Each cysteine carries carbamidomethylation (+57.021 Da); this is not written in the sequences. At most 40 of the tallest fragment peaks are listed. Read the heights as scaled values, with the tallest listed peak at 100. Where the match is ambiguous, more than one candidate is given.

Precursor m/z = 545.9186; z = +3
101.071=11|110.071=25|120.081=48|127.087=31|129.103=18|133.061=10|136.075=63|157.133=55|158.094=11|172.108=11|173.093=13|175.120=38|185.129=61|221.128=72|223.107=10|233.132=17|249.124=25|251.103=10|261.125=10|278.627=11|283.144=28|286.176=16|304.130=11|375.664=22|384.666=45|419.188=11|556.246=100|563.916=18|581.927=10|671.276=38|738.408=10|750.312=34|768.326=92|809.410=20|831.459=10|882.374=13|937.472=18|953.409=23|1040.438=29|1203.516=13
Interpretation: LATFYSANPN[Deamidated]HEDR (near certain)
Modifications: deamidation on N10; Calculated mass: 1634.7325 Da; Mass error: +0.9 ppm; Share of listed intensity explained: 79%; Backbone bonds with an ion: 11 of 13; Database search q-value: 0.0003; Source protein: Small ribosomal subunit protein uS9m (MRPS9, P38120); Location: 41-54; Measured neutral mass: 1634.734 Da; Residues whose order the peaks leave open: L1-A2, E12-D13
What each peak is: 110.071 -> imm H; 120.081 -> imm F; 136.075 -> imm Y; 157.133 -> a2; 158.094 -> y1-NH3; 173.093 -> internal AT; 175.120 -> y1; 185.129 -> b2; 221.128 -> internal TF-CO; 223.107 -> internal YS-CO; 249.124 -> internal TF; 251.103 -> internal YS; 278.627 -> y4 2+; 286.176 -> b3; 375.664 -> y6-H2O 2+; 384.666 -> y6 2+; 419.188 -> y3; 556.246 -> y4; 671.276 -> y5; 750.312 -> y6-H2O; 768.326 -> y6; 882.374 -> y7; 953.409 -> y8; 1040.438 -> y9; 1203.516 -> y10

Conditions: The sample derives from Saccharomyces cerevisiae. Mitochondria solubilised in digitonin for blue-native PAGE slices, or in Laemmli buffer for SDS-PAGE sections; in-gel tryptic digestion; nano-LC C18 reversed phase; Orbitrap Exploris 480, positive mode, data-dependent HCD MS/MS, label-free. Sample conditions: material: mitochondria. Proteins were cut into peptides with trypsin. The instrument was Orbitrap Exploris 480.